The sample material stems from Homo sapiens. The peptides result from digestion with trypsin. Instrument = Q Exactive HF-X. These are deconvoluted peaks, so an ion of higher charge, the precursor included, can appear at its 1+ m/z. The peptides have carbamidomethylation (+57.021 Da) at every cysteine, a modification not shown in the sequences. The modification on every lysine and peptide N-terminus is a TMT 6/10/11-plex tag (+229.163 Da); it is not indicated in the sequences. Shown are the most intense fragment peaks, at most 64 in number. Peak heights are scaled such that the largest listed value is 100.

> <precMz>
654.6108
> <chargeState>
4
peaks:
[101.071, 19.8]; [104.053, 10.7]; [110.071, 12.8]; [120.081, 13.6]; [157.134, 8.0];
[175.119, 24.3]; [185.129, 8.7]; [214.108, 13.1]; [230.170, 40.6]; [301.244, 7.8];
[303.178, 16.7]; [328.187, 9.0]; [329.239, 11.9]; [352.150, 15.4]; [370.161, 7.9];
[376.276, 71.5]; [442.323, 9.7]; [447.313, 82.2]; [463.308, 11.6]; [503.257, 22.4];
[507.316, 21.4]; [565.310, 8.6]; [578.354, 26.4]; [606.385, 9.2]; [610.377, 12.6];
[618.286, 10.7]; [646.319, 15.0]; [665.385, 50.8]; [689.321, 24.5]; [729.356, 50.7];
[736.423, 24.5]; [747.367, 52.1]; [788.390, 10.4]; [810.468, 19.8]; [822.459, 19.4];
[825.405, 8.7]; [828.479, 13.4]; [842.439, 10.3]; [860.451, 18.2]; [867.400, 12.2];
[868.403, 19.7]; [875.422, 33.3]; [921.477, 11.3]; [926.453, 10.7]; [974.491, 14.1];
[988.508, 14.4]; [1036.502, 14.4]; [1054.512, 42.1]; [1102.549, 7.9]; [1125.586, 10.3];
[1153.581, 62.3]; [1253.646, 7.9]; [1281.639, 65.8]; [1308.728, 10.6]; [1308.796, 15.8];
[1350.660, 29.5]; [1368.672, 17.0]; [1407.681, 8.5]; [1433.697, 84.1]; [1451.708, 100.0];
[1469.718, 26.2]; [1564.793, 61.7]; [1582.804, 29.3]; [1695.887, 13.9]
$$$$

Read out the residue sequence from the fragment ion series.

For the precursor at m/z 654.6108 in charge state 4+, the neutral mass is 2614.414 Da.

y series | from C-terminus | start H2O + H+ (19.018):
y1 376.276: +357.258 = K(+229.16)
y2 447.313: +71.037 = A
y3 578.354: +131.041 = M
y4 665.385: +87.031 = S
y5 736.423: +71.038 = A
The gap from the last y ion to the whole peptide (MH+) is 1879.00, which corresponds to a stretch that the mass alone does not identify

From a start of one proton (1.007), the b ions read from the N-terminal end:
b ion 825.405: +824.398 = a stretch that the mass alone does not identify
b ion 926.453: +101.048 = T
b ion 1054.512: +128.059 = Q
b ion 1153.581: +99.069 = V
b ion 1281.639: +128.058 = Q
b ion 1368.672: +87.033 = S
b ion 1469.718: +101.046 = T
b ion 1582.804: +113.086 = L/I
b ion 1695.887: +113.083 = L/I

Joining the ladders at b 1695.887 and y 736.423: 184.12 = possibly A + L/I

Sequence with mass gaps: <824.398>TQVQSTLL<184.12>ASMAK. Leu and Ile weigh the same, so both are written L.

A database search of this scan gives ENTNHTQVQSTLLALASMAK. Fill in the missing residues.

The gap of 824.398 is [TMT6plex]-ENTNH, calculated 824.398.
The gap of 184.12 is AL, calculated 184.121.
The whole peptide comes to 2614.415 Da, against 2614.414 measured.

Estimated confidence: 99%
Assigned peaks: 101.071 [imm(Q)]; 104.053 [imm(M)]; 110.071 [imm(H)]; 157.134 [LA-28 internal]; 185.129 [LA internal]; 230.170 [intact tag]; 376.276 [y1]; 447.313 [y2]; 578.354 [y3]; 665.385 [y4]; 736.423 [y5]; 825.405 [b5]; 926.453 [b6]; 1036.502 [b7-18]; 1054.512 [b7]; 1125.586 [a8]; 1153.581 [b8]; 1253.646 [a9]; 1281.639 [b9]; 1350.660 [b10-18]; 1368.672 [b10]; 1451.708 [b11-18]; 1469.718 [b11]; 1564.793 [b12-18]; 1582.804 [b12]; 1695.887 [b13]